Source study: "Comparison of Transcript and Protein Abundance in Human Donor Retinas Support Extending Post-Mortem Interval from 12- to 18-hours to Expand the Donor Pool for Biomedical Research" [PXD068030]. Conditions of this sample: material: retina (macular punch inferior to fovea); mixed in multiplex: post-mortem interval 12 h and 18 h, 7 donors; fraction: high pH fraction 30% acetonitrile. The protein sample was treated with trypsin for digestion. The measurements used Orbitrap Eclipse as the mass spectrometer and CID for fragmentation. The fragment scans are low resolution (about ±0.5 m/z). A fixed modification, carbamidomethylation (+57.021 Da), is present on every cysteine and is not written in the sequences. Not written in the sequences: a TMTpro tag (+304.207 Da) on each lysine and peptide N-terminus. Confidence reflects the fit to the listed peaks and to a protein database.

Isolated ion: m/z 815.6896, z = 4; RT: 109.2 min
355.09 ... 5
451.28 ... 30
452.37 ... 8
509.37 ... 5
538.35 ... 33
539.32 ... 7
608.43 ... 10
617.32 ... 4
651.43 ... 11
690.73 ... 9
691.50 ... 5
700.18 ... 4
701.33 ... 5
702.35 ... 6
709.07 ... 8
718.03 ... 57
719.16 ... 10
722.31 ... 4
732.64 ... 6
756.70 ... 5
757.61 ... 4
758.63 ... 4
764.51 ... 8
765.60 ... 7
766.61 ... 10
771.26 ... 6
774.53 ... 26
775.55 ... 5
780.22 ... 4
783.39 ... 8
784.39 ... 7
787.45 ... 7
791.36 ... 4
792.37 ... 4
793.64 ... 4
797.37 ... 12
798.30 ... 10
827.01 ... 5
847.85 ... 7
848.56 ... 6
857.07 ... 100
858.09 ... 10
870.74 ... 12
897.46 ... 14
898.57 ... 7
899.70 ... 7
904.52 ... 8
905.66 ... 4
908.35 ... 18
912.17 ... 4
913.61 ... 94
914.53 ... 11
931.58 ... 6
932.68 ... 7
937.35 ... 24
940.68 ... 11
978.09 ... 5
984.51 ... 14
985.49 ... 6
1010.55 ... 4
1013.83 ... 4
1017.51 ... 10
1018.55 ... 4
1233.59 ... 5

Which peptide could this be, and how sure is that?
#1 NQEDLLSEFGQFLPDANSSVLLSK, high

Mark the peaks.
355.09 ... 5 [unassigned]
451.28 ... 30 [y_1]
452.37 ... 8 [y_1 isotope]
509.37 ... 5 [unassigned]
538.35 ... 33 [y_2]
539.32 ... 7 [y_2 isotope]
608.43 ... 10 [unassigned]
617.32 ... 4 [unassigned]
651.43 ... 11 [y_3]
690.73 ... 9 [unassigned]
691.50 ... 5 [unassigned]
700.18 ... 4 [unassigned]
701.33 ... 5 [unassigned]
702.35 ... 6 [unassigned]
709.07 ... 8 [unassigned]
718.03 ... 57 [y_11²⁺]
719.16 ... 10 [unassigned]
722.31 ... 4 [unassigned]
732.64 ... 6 [unassigned]
756.70 ... 5 [unassigned]
757.61 ... 4 [unassigned]
758.63 ... 4 [unassigned]
764.51 ... 8 [y_4]
765.60 ... 7 [unassigned]
766.61 ... 10 [unassigned]
771.26 ... 6 [unassigned]
774.53 ... 26 [y_12²⁺]
775.55 ... 5 [unassigned]
780.22 ... 4 [unassigned]
783.39 ... 8 [unassigned]
784.39 ... 7 [unassigned]
787.45 ... 7 [unassigned]
791.36 ... 4 [b_4]
792.37 ... 4 [unassigned]
793.64 ... 4 [unassigned]
797.37 ... 12 [unassigned]
798.30 ... 10 [unassigned]
827.01 ... 5 [unassigned]
847.85 ... 7 [unassigned]
848.56 ... 6 [unassigned]
857.07 ... 100 [b_12²⁺]
858.09 ... 10 [unassigned]
870.74 ... 12 [unassigned]
897.46 ... 14 [unassigned]
898.57 ... 7 [unassigned]
899.70 ... 7 [unassigned]
904.52 ... 8 [unassigned]
905.66 ... 4 [unassigned]
908.35 ... 18 [unassigned]
912.17 ... 4 [y_14²⁺]
913.61 ... 94 [b_13²⁺]
914.53 ... 11 [unassigned]
931.58 ... 6 [unassigned]
932.68 ... 7 [y_6-H2O]
937.35 ... 24 [unassigned]
940.68 ... 11 [y_15²⁺]
978.09 ... 5 [unassigned]
984.51 ... 14 [unassigned]
985.49 ... 6 [unassigned]
1010.55 ... 4 [unassigned]
1013.83 ... 4 [unassigned]
1017.51 ... 10 [b_6]
1018.55 ... 4 [b_6 isotope]
1233.59 ... 5 [b_8]

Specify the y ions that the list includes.
y1, y2, y3, y4, y11, y12, y14 and y15.

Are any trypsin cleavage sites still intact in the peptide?
The peptide contains none.

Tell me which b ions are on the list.
b4, b6, b8, b12 and b13.

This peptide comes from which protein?
Paired amphipathic helix protein Sin3a (SIN3A, Q96ST3), residues 368 to 391.